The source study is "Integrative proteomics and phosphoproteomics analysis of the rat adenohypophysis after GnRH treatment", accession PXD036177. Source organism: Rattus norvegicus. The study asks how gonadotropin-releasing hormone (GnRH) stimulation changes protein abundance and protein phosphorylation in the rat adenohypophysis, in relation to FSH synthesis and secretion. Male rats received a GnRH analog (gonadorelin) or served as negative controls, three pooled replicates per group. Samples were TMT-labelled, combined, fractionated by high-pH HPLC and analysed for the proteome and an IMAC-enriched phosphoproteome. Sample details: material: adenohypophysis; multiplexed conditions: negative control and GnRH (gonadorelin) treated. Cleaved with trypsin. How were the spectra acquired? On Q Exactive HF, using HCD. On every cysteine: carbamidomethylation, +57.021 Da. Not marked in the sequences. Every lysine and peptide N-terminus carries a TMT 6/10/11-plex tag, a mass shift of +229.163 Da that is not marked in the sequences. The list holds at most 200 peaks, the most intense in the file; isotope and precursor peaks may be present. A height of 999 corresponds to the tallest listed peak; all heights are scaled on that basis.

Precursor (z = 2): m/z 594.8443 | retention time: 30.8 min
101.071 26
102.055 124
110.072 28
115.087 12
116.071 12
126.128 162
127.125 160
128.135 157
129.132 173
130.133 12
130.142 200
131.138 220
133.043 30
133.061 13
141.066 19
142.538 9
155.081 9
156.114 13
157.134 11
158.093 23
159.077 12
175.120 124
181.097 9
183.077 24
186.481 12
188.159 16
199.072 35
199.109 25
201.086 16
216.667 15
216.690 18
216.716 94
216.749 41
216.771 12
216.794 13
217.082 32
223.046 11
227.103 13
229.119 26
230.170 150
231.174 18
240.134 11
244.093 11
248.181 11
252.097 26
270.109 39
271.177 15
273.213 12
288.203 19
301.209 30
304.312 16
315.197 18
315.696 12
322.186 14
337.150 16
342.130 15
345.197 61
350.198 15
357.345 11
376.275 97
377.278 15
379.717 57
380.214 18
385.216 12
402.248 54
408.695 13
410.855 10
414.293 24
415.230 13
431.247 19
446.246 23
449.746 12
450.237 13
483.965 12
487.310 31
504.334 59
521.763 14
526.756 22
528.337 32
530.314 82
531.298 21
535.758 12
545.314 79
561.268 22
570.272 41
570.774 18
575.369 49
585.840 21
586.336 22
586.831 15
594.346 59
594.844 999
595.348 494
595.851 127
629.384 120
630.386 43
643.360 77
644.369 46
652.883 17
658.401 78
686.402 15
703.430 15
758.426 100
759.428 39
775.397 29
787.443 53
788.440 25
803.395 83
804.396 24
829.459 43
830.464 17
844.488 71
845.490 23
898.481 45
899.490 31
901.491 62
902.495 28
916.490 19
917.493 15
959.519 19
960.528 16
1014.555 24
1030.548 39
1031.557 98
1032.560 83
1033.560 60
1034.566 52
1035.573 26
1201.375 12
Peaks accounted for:
175.120  y1+ +R
288.203  y2+ +L
402.248  y3+ +N
531.298  y4+ +E
844.488  y7+ +TVI
345.197  b1+ +D
446.246  b2+ +T
545.314  b3+ +V
658.401  b4+ +I
787.443  b5+ +E
901.491  b6+ +N
1014.555  b7+ +L
158.093  y1-NH3+
271.177  y2-NH3+
385.216  y3-NH3+
585.840  precursor-H2O++
586.336  precursor-NH3++
594.844  precursor++
102.055  E immonium
230.170  tag ion
126.128  reporter ion
127.125  reporter ion
128.135  reporter ion
129.132  reporter ion
130.133  reporter ion
130.142  reporter ion
131.138  reporter ion
231.174  tag ion iso1
595.348  precursor++ iso1
595.851  precursor++ iso2
788.440  b5+ iso1
845.490  y7+ iso1
902.495  b6+ iso1
Top candidate: DTVIENLR - secure
Modifications: only the fixed ones | Formula: C48[13C]4H90N13[15N]O17 | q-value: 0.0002 | Organism: Rattus norvegicus | Neutral mass: 1187.674 Da | Order not shown by the fragments: none